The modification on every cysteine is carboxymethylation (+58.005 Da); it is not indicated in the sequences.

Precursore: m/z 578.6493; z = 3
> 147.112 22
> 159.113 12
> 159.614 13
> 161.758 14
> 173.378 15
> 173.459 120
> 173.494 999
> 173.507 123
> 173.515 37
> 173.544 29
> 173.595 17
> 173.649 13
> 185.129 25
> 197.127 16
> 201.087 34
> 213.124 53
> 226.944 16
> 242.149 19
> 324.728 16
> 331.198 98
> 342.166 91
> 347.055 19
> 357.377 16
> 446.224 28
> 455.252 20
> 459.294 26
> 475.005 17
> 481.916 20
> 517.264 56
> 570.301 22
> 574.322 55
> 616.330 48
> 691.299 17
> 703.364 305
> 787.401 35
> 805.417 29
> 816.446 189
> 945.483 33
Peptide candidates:
1) LQTLYDALISVADPSK [secure]
PTMs: none; Chemical formula: C78H128N18O26; Theoretical neutral mass: 1732.9247 Da; Bond coverage: 9 of 15; Neutral mass: 1732.926 Da; Stretches of unproven order: L1-Q2, T3-A7, P14-S15
Ion assignments: y1 at 147.112; y3 at 331.198; y4 at 446.224; y5 at 517.264; y6 at 616.330; y7 at 703.364; y8 at 816.446; b2 at 242.149; b7 at 805.417; b7-H2O at 787.401

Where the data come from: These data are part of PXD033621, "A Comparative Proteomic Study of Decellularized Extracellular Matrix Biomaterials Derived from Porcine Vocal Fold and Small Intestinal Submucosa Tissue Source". In terms of species, the sample is from Sus scrofa. Peptides were produced with trypsin as the protease. Note that the instrument was Orbitrap Fusion.